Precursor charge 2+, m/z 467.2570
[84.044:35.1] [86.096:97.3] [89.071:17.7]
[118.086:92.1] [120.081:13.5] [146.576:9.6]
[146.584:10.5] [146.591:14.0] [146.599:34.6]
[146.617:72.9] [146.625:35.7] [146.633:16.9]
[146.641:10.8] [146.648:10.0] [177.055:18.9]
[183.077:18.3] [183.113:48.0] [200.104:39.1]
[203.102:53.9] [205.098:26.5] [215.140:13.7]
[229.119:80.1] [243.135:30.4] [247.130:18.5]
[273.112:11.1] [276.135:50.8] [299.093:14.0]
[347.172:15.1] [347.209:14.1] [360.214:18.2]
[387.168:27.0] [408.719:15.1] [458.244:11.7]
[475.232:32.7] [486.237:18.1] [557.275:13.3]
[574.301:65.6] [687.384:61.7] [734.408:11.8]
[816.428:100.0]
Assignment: AQFGAVLEV, probability 99%
PTMs: none
Elemental formula: C43H68N10O13
Calculated monoisotopic mass: 932.4967 Da
Precursor error: +2.9 ppm
Explained intensity: 66%
Cleavages seen: 6 of 8
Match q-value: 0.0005
Protein: RNA-binding protein 28 (RBM28, Q9NW13)
Species: Homo sapiens
Measured neutral mass: 932.499 Da
Annotation: 84.04 [E-H2O immonium], 86.10 [L/I immonium], 118.09 [y1+], 120.08 [F immonium], 183.08 [b2-NH3+], 200.10 [b2+], 205.10 [int FG], 215.14 [int LE-CO], 229.12 [y2-H2O+], 243.14 [int LE], 247.13 [y2+], 276.14 [int QF], 347.17 [b3+], 360.21 [y3+], 387.17 [b4-NH3+], 475.23 [b5+], 557.28 [b6-NH3+], 574.30 [b6+], 687.38 [b7+], 734.41 [y7+], 816.43 [b8+]

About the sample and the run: Source species: Homo sapiens. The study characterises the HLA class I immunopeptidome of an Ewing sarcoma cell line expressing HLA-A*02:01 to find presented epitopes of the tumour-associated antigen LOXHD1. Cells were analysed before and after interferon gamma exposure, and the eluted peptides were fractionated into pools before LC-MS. The sample: run type: fraction series; strain: SK-N-MC expressing HLA-A*02:01; material: cells; health: Ewing sarcoma; treatment: untreated; extract: HLA class I peptides (bb7.2 immunoprecipitation); fraction: 10. Protease: none. Mass spectrometer: Orbitrap Fusion.